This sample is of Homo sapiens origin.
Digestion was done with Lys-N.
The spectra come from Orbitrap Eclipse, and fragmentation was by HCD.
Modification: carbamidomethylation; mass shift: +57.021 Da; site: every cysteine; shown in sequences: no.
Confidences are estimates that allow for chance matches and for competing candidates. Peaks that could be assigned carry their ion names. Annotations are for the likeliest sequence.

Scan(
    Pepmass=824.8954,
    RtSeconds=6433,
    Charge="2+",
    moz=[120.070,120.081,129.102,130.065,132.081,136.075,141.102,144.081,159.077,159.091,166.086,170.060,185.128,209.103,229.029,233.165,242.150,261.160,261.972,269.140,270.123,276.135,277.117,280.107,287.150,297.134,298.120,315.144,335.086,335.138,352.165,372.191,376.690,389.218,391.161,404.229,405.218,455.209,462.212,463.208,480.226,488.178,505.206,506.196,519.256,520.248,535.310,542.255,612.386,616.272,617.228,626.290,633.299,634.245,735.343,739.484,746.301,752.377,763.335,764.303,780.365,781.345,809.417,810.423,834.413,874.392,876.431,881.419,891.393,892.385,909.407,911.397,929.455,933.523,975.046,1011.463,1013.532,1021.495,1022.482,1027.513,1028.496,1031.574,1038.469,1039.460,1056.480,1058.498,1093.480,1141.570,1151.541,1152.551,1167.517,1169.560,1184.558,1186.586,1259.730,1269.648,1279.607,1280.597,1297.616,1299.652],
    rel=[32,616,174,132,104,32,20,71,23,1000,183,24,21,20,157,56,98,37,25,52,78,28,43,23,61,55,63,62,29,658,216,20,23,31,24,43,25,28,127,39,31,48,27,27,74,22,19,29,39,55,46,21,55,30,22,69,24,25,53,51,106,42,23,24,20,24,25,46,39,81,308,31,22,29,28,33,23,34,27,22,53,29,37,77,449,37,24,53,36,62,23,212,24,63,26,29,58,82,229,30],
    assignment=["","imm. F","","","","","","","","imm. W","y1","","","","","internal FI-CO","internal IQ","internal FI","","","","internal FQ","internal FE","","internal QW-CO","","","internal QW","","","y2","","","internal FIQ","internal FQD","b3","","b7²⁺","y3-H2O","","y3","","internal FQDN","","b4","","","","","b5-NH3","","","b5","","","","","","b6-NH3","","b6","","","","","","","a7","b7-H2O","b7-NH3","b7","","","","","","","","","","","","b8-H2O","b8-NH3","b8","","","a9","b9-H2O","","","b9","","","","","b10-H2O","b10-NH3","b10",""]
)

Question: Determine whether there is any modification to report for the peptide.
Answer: No modifications to list.

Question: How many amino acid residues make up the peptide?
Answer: Residue count: 12.

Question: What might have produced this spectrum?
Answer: KFQDNFEFIQWF [high, 99%]

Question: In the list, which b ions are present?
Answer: b3, b4, b5, b6, b7, b8, b9 and b10.

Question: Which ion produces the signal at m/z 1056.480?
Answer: m/z 1056.480: b8, the first 8 residues (KFQDNFEF), charge 1+.